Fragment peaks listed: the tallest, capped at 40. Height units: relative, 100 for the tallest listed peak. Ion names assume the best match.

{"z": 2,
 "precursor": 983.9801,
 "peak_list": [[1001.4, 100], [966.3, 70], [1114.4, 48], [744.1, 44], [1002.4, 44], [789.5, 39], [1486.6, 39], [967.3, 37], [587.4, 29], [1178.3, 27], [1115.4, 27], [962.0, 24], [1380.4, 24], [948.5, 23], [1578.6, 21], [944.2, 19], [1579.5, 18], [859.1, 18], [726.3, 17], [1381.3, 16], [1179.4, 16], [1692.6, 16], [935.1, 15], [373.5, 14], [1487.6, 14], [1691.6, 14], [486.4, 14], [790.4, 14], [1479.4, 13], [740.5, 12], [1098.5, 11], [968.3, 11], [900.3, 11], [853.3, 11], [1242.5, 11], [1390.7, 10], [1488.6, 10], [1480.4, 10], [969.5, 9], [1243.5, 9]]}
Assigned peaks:
- y9, 1001.4
- b8, 966.3
- y10, 1114.4
- y13++, 744.1
- y9 iso1, 1002.4
- y7 or b14++, 789.5
- y13, 1486.6
- b8 iso1, 967.3
- y5, 587.4
- b10, 1178.3
- y10 iso1, 1115.4
- b12, 1380.4
- b14, 1578.6
- b14 iso1, 1579.5
- y15++, 859.1
- b12 iso1, 1381.3
- b10 iso1, 1179.4
- b15 iso1, 1692.6
- y13 iso1, 1487.6
- b15, 1691.6
- b13, 1479.4
- b7, 853.3
- y11, 1242.5
- b13 iso1, 1480.4
- y11 iso1, 1243.5
Assignment: TC[+45.9877]TEPFKLPDSDVVIEK
Conf.: secure
Molecular formula: C86H139N19O29S2
Error: +1.5 ppm
Matched intensity: 77%
Bonds covered: 10 of 16
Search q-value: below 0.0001

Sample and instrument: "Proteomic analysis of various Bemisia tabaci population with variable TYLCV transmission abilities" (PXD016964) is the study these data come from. Organism of origin: Bemisia tabaci. Experimental condition: material: whole adult insects; medium: cotton seedlings. Digestion enzyme: trypsin. The instrument was LTQ Orbitrap Velos. Expect fragment mass errors of up to 0.5 m/z.